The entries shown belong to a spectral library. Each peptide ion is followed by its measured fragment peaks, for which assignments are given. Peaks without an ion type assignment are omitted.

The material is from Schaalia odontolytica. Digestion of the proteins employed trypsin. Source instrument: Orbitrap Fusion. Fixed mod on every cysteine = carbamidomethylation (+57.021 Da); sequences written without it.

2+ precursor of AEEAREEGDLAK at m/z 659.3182
129.102	2	y1-H2O
130.086	2	y1-NH3
147.113	4	y1
201.087	1	b2
201.123	1	y2-NH3
218.149	3	y2
331.234	3	y3
494.204	1	b9^2+
815.353	2	b7
987.399	26	b9
1072.484	2	a10
1100.485	10	b10
1117.553	4	y10
1143.532	3	a11
1171.520	15	b11
1317.626	100	precursor
Certainty: 0.99

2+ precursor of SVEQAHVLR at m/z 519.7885
159.113	33	a2
175.119	5	y1
187.108	13	b2
258.108	2	int. EQ
262.666	1	y4^2+
288.203	5	y2
298.188	2	y5^2+
316.151	2	b3
353.705	5	y6-NH3^2+
387.270	9	y3
510.784	1	precursor-H2O^2+
511.279	3	precursor-NH3^2+
515.241	1	b5
524.330	23	y4
595.367	32	y5
652.307	2	b6
706.398	8	y6-NH3
723.425	33	y6
751.372	3	b7
834.461	39	y7-H2O
835.446	9	y7-NH3
852.467	100	y7
951.536	10	y8
1038.567	52	precursor
Certainty: 0.99

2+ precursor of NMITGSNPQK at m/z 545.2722
129.102	2	y1-H2O
147.112	2	y1
187.144	4	int. IT-CO
215.139	3	int. IT
218.095	37	a2
226.118	6	int. PQ
229.064	4	b2-NH3
246.090	28	b2
342.145	4	b3-NH3
354.213	1	y3-H2O
355.198	1	y3-NH3
359.174	17	b3
372.223	35	y3
460.221	1	b4
469.242	2	y4-NH3
486.267	5	y4
573.298	6	y5
630.320	38	y6
713.358	5	y7-H2O
714.347	5	y7-NH3
731.368	95	y7
826.442	5	y8-H2O
844.451	100	y8
975.484	3	y9
Certainty: 0.99